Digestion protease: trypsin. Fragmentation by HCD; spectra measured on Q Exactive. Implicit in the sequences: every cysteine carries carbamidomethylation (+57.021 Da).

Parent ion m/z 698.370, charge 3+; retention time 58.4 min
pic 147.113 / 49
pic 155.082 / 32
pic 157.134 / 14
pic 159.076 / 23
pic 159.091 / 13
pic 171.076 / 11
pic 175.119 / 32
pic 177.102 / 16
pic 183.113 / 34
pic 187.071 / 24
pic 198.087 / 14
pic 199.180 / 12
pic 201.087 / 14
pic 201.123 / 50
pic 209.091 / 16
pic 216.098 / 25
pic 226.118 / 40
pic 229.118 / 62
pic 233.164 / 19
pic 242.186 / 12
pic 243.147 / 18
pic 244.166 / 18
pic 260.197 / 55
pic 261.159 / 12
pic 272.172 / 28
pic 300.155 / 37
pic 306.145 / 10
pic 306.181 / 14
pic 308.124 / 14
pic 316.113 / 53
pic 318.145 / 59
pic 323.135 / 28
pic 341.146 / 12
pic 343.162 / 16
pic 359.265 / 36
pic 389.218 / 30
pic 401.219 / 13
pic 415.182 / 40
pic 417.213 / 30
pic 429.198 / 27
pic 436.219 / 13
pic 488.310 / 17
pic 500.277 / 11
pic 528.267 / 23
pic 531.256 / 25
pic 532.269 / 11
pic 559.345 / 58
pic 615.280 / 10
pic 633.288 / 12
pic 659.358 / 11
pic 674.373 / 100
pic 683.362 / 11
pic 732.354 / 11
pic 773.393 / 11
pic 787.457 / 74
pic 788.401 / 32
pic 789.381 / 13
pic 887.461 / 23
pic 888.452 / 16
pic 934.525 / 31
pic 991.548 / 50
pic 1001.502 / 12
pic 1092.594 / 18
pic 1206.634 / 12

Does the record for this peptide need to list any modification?
The answer is no.

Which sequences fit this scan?
LDNKPGYVNTGFIDAEVLK (prob. 0.99)

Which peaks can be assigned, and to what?
674.373 -> y6+; 787.457 -> y7+; 229.118 -> b2+; 318.145 -> internal PGY; 559.345 -> y5+; 260.197 -> y2+; 316.113 -> internal DAE; 201.123 -> a2+; 991.548 -> y9+; 147.113 -> y1+; 415.182 -> internal DAEV; 300.155 -> internal IDA; 359.265 -> y3+; 788.401 -> b7+; 155.082 -> internal PG; 934.525 -> y8+; 417.213 -> internal PGYV; 429.198 -> internal IDAE; 216.098 -> internal NT; 531.256 -> internal PGYVN; 187.071 -> internal DA; 887.461 -> b8+; 159.076 -> internal TG; 233.164 -> internal FI-CO; 243.147 -> internal NK; 1092.594 -> y10+; 488.310 -> y4+; 343.162 -> b3+; 201.087 -> internal AE; 198.087 -> internal NT-H2O; 1206.634 -> y11+; 1001.502 -> b9+; 261.159 -> internal FI; 242.186 -> y2-H2O+; 306.145 -> internal TGF

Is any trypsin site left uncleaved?
Zero.

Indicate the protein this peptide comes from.
Protein UshA (ushA, P07024), residues 509 to 527.

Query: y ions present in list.
y1, y2, y3, y4, y5, y6, y7, y8, y9, y10 and y11.

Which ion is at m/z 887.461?
The ion b8+ gives the peak at m/z 887.461; it corresponds to the first 8 residues (LDNKPGYV), charge 1+.